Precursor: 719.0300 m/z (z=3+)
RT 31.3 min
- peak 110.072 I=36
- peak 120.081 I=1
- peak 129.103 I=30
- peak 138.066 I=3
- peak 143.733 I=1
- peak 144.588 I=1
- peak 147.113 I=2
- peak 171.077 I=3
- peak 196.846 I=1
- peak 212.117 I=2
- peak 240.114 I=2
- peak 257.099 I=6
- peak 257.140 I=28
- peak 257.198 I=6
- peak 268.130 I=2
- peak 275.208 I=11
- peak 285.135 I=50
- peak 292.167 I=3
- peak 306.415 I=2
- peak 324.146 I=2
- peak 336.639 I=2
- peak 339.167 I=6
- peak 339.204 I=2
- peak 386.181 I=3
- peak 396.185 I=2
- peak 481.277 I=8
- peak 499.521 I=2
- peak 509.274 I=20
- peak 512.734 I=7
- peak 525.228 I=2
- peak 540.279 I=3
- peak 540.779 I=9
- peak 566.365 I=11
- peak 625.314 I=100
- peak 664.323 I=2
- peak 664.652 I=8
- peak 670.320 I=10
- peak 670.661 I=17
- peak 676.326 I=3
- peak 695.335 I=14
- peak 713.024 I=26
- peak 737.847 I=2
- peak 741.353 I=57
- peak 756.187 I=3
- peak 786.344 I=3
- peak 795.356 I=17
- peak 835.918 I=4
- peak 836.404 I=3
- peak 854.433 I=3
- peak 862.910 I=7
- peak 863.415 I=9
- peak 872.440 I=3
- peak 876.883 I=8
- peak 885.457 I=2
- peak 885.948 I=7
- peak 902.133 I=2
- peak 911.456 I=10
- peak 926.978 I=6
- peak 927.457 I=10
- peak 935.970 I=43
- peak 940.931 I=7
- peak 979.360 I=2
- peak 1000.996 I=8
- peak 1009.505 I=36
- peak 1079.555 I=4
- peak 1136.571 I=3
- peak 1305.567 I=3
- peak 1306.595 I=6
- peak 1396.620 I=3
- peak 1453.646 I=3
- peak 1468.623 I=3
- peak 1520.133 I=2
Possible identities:
  HFTVAQNERFDEDYKKK (prob. 0.90)
PTMs: none | Formula: C96H143N27O30 | Intensity explained: 48% | Cleavages seen: 9 of 16 | Protein: Sulfotransferase 1C4 (SULT1C4, O75897) | Protein positions: 274-290 | Species: Homo sapiens | Measured neutral mass: 2154.068 Da | Residues the ladder does not order: A5-E12
Fragment assignments: 110.072 = imm. H; 120.081 = imm. F; 129.103 = y1-H2O; 147.113 = y1; 257.140 = a2; 257.198 = y2-H2O; 275.208 = y2; 285.135 = b2; 292.167 = internal YK; 386.181 = b3; 566.365 = y4; 664.323 = b11-H2O(2+); 713.024 = parent-H2O(3+); 737.847 = b12(2+); 786.344 = b13-H2O(2+); 795.356 = b13(2+); 835.918 = y13(2+); 876.883 = b14(2+); 885.457 = y14(2+); 927.457 = y15-NH3(2+); 935.970 = y15(2+); 940.931 = b15(2+); 1000.996 = y16-NH3(2+); 1009.505 = y16(2+)

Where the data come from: The sample derives from Homo sapiens. enzyme=trypsin. The fragments were produced by HCD.